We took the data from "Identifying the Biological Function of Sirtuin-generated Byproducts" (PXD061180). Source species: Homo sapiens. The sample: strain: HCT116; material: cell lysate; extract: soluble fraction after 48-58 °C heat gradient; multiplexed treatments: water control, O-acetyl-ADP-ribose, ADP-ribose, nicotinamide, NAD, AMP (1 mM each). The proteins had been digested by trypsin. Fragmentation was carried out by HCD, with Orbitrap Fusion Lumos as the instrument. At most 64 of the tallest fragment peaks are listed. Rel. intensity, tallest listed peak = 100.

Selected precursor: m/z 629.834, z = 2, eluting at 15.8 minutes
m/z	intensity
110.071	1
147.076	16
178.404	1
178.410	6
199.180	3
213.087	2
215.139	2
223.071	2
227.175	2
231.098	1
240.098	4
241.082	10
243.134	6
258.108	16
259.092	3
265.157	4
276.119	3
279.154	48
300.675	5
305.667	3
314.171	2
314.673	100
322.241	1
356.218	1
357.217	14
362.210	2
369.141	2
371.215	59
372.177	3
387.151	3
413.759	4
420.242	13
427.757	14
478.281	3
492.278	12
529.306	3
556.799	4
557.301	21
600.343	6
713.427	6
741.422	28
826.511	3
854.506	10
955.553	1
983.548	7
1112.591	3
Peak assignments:
147.076 y1
276.119 y2
420.242 b1
557.301 b2
741.422 b4
371.215 b4++
854.506 b5
427.757 b5++
983.548 b6
492.278 b6++
1112.591 b7
556.799 b7++
258.108 y2-H2O
259.092 y2-NH3
387.151 y3-H2O
362.210 b4-H2O++
529.306 a2
600.343 a3
713.427 a4
826.511 a5
955.553 a6
199.180 int LL-CO
215.139 int LE-CO
227.175 int LL
243.134 int LE
356.218 int LLE
372.177 int LEE
110.071 immonium H
Sequence: (tmtpro)-DHALLEEQ
Match confidence: 0.99
Formula: C48[13C]7H88N12[15N]2O19 | Theoretical neutral mass: 1257.6526 Da | Explained intensity: 54% | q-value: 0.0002 | Taxon: Homo sapiens | Precursor neutral mass: 1257.653 Da | Order not shown by the fragments: A3-L4